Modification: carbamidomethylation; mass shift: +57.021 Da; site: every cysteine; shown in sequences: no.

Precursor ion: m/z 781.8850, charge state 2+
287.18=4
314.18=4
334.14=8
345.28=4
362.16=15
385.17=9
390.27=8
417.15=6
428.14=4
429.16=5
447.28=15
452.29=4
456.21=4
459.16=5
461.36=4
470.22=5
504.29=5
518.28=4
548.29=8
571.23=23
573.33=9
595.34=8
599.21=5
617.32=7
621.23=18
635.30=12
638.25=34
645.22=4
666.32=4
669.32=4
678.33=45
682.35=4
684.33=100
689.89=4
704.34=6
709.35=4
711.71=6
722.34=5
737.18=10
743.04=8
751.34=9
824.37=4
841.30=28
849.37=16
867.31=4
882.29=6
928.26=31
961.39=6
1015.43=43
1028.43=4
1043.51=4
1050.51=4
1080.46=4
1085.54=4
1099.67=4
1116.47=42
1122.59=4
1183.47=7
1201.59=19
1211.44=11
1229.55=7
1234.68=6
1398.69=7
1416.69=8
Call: GYLLTSSYGCVSQK
How sure: secure
Modified residues: only the fixed ones; Chemical formula: C68H107N17O23S; Share of listed intensity explained: 48%; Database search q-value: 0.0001; Order taken from the database: G1-L3, S12-Q13
Ion assignments:
287.18=4 <unassigned>
314.18=4 <unassigned>
334.14=8 <b3>
345.28=4 <unassigned>
362.16=15 <y3>
385.17=9 <unassigned>
390.27=8 <unassigned>
417.15=6 <unassigned>
428.14=4 <unassigned>
429.16=5 <b4-H2O>
447.28=15 <b4>
452.29=4 <unassigned>
456.21=4 <unassigned>
459.16=5 <unassigned>
461.36=4 <y4>
470.22=5 <unassigned>
504.29=5 <unassigned>
518.28=4 <unassigned>
548.29=8 <b5>
571.23=23 <unassigned>
573.33=9 <unassigned>
595.34=8 <unassigned>
599.21=5 <unassigned>
617.32=7 <b6-H2O>
621.23=18 <y5>
635.30=12 <b6>
638.25=34 <unassigned>
645.22=4 <unassigned>
666.32=4 <unassigned>
669.32=4 <unassigned>
678.33=45 <y6>
682.35=4 <unassigned>
684.33=100 <unassigned>
689.89=4 <unassigned>
704.34=6 <b7-H2O>
709.35=4 <unassigned>
711.71=6 <unassigned>
722.34=5 <b7>
737.18=10 <unassigned>
743.04=8 <unassigned>
751.34=9 <unassigned>
824.37=4 <y7-NH3>
841.30=28 <y7>
849.37=16 <unassigned>
867.31=4 <b8-H2O>
882.29=6 <unassigned>
928.26=31 <y8>
961.39=6 <unassigned>
1015.43=43 <y9>
1028.43=4 <unassigned>
1043.51=4 <unassigned>
1050.51=4 <unassigned>
1080.46=4 <unassigned>
1085.54=4 <unassigned>
1099.67=4 <unassigned>
1116.47=42 <y10>
1122.59=4 <unassigned>
1183.47=7 <b11-H2O>
1201.59=19 <b11>
1211.44=11 <unassigned>
1229.55=7 <y11>
1234.68=6 <unassigned>
1398.69=7 <b13-H2O>
1416.69=8 <b13>

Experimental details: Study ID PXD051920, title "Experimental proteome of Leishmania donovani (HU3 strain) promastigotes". Organism of origin: Leishmania donovani. Experimental condition: strain: HU3; material: promastigote cells; time: mid-logarithmic growth phase; medium: RPMI with 10% fetal bovine serum and hemin. The digesting enzyme was trypsin. Tandem mass spectra were obtained on LTQ Orbitrap Velos. Fragment masses are of low resolution, good to about 0.5 m/z.